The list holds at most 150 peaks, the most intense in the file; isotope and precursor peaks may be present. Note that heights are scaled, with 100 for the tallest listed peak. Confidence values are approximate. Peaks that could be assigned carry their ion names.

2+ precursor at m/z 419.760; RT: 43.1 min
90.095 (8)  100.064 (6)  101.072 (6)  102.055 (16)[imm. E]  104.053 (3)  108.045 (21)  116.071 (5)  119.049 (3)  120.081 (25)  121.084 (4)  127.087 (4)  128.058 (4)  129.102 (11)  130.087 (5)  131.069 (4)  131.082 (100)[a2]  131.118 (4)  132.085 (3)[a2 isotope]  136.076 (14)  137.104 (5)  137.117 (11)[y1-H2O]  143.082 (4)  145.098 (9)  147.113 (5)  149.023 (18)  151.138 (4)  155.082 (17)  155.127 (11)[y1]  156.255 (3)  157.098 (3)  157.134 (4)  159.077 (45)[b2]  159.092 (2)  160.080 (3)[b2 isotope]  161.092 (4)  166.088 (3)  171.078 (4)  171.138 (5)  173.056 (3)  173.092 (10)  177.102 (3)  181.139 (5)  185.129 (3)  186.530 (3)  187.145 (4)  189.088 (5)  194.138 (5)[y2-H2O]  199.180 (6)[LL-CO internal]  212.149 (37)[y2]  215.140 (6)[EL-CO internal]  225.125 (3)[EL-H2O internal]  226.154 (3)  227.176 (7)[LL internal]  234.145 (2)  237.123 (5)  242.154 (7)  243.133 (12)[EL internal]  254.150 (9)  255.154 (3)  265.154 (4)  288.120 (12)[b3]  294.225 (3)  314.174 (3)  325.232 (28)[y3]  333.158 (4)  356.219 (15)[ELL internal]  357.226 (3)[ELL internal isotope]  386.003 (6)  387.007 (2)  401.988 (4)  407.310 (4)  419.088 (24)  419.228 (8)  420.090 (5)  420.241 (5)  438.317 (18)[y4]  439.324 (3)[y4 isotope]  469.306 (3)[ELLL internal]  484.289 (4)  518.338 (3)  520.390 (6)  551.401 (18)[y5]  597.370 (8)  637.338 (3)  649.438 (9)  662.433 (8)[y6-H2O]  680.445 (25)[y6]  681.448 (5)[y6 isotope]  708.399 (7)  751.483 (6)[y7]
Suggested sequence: SAELLLGK(+8.01) (99%)
PTMs: a heavy SILAC label on K8; Chemical formula: C31[13C]6H67N7[15N]2O12; Monoisotopic mass: 837.5051 Da; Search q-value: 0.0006; Protein match: Lysine-specific demethylase 3B (KDM3B, Q7LBC6); Protein positions: 852-859; Organism: Homo sapiens; Measured neutral mass: 837.505 Da; Residues whose order the peaks leave open: none

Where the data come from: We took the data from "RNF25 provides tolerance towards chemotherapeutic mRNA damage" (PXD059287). Source species: Homo sapiens. Sample conditions: strain: HAP1; material: cells; dose: 5 µM; time: 4 hours; extract: diGly (ubiquitin remnant) peptide enrichment. The enzyme used for digestion was trypsin. Which instrument and fragmentation? Q Exactive Plus and HCD.